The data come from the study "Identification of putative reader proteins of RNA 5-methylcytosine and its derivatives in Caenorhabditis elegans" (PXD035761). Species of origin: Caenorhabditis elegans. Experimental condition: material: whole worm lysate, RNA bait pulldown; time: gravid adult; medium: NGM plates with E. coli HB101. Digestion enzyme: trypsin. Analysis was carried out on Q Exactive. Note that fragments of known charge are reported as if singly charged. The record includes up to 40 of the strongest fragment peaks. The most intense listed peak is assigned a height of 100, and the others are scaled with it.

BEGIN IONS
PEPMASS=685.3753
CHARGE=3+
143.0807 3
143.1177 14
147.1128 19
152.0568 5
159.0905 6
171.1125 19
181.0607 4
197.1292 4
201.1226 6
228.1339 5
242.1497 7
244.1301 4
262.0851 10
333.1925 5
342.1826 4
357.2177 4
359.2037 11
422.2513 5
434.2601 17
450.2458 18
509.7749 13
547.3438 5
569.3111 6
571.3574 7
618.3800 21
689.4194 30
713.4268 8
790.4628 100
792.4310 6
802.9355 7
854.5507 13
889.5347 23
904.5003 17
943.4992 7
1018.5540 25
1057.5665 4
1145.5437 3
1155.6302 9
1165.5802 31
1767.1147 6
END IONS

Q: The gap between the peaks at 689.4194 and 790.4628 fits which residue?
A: The separation is 101.0434, consistent with threonine (T) at residue mass 101.0477.

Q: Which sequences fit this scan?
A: VAAAHPPFINM[+15.9949]VTAAISSLK
Estimated confidence: 99%
Other possibilities: nothing close

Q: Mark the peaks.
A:
y8	790.4628
b11	1165.5802
y7	689.4194
b10	1018.5540
y9	889.5347
y6	618.3800
y1	147.1128
b2	171.1125
b5	450.2458
y4	434.2601
b9	904.5003
a2	143.1177
b10++	509.7749
int. NM[+15.9949]	262.0851
b3	242.1497
y15++	802.9355
int. PPFIN	569.3111
int. VT	201.1226
a5	422.2513
int. IN	228.1339
y5	547.3438
int. TAA	244.1301
int. PPF	342.1826
int. AA	143.0807